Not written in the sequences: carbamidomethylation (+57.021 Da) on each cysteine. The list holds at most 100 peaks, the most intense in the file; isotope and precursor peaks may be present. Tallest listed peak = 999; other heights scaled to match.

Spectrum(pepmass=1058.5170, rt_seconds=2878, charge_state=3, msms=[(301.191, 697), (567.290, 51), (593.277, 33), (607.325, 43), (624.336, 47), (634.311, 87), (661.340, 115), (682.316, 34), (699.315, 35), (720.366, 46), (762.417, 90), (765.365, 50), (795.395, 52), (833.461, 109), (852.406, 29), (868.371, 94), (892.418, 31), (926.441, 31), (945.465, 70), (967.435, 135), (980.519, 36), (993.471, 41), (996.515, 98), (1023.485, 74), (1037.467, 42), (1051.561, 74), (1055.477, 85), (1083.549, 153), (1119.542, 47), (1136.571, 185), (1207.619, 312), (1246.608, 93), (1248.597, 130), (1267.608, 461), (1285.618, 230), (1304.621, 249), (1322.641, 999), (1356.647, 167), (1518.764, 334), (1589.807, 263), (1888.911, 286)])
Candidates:
1. GPIENLFDHLADPVANNAW(+15.99)SYATNFVPGK: 90%
Formula: C145H209N37O44
Share of listed intensity explained: 83%
Bonds covered: 14 of 28
Order taken from the database: G1-L6, F7-H9, P13-V14, T23-V26, P27-K29
Assigned peaks: 1322.64 -> b12; 301.19 -> y3; 1267.61 -> y11-18; 1518.76 -> b14; 1207.62 -> b11; 1888.91 -> b18; 1589.81 -> b15; 1304.62 -> b12-18; 1285.62 -> y11; 1136.57 -> b10; 1356.65 -> y12; 1083.55 -> y10; 1248.60 -> b23-17^2; 833.46 -> y8; 996.52 -> y9; 762.42 -> y7; 634.31 -> y11-18^2; 1023.49 -> b9; 795.40 -> b15^2; 567.29 -> internal-PVANNA; 1119.54 -> b10-17; 624.34 -> b6; 1037.47 -> b19-17^2; 926.44 -> y17^2

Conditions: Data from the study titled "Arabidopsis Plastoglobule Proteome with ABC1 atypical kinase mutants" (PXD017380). The sample is from Arabidopsis thaliana. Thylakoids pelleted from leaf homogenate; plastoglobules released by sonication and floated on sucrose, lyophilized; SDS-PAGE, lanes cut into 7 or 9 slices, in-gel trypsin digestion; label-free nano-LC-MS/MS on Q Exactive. Sample details: strain: Col-0; time: 2.5 weeks growth; medium: soil, 16 hour photoperiod. The proteins were cleaved with trypsin. Acquisition was done on Q Exactive.